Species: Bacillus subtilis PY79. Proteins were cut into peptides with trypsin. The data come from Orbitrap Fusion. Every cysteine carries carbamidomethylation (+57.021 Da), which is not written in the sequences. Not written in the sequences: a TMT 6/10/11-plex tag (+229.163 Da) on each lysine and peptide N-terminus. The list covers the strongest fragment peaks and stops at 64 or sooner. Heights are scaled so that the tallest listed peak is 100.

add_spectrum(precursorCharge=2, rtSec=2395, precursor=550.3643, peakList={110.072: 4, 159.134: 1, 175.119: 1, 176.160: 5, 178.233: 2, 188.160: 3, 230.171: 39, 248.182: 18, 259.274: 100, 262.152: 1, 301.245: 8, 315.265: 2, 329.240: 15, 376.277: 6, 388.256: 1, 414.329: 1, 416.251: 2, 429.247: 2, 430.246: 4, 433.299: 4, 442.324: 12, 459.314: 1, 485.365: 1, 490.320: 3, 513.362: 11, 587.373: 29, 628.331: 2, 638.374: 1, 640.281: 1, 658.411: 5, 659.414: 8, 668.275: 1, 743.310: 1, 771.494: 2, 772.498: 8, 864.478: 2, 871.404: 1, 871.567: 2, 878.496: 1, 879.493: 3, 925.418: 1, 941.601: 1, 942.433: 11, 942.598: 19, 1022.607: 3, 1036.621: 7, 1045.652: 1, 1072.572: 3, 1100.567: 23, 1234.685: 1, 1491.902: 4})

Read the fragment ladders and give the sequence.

With m/z 550.3643 and charge 2+, the precursor has a neutral mass of 1098.714 Da.

We read the y series from the C-terminus, starting from water plus a proton (19.018):
y1 376.277: +357.259 = K(+229.16)
y2 433.299: +57.022 = G
y3 490.320: +57.021 = G
y4 587.373: +97.053 = P
y5 658.411: +71.038 = A
y6 771.494: +113.083 = L/I
From the final y ion to the whole peptide (MH+): 328.23 = V with the terminal +229.16

b fragments, read from the N-terminus, starting with one proton (1.007):
b1 329.240: +328.233 = V with the terminal +229.16
b2 442.324: +113.084 = L/I
b3 513.362: +71.038 = A

VLAPGGK matches; calculated mass 1098.717 Da. Note that the steps do not separate L from I.

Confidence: 99%
What each peak is: 230.171: tag ion; 301.245: a1; 329.240: b1; 376.277: y1; 414.329: a2; 433.299: y2; 442.324: b2; 485.365: a3; 490.320: y3; 513.362: b3; 587.373: y4; 658.411: y5; 771.494: y6